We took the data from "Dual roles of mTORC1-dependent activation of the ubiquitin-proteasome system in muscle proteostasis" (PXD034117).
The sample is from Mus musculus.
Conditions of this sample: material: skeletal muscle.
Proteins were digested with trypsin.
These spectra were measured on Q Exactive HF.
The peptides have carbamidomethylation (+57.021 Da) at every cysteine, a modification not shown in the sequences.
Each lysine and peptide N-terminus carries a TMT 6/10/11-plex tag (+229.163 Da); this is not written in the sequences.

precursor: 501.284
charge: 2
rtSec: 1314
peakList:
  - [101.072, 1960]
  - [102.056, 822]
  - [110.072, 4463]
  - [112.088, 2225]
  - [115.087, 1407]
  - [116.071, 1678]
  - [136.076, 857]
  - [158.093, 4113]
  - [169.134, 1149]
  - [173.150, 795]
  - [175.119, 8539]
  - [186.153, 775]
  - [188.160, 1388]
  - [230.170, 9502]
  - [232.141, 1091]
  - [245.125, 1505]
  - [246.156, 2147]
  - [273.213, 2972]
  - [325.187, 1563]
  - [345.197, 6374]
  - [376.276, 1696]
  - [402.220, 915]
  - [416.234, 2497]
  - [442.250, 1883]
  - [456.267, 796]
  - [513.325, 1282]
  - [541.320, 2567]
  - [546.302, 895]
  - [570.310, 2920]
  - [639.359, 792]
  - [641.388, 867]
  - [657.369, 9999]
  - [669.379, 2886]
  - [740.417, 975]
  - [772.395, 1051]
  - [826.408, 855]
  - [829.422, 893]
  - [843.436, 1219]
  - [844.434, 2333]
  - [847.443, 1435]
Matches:
#1 PENVASR (prob. 0.95)
Modifications: only the fixed ones
Elemental formula: C39[13C]4H73N12[15N]O14
Calculated monoisotopic mass: 1000.5504 Da
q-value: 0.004
Protein's organism: Mus musculus
Order not shown by the fragments: P1-E2
Matched peaks: y1 +R 175.119; y5 546.302; b2 +PE 456.267; b3 +N 570.310; b4 +V 669.379; b5 +A 740.417; y1-NH3 158.093; y2-NH3 245.125; a4 641.388; immonium E 102.056; immonium R-NH3 112.088; cleaved tag 230.170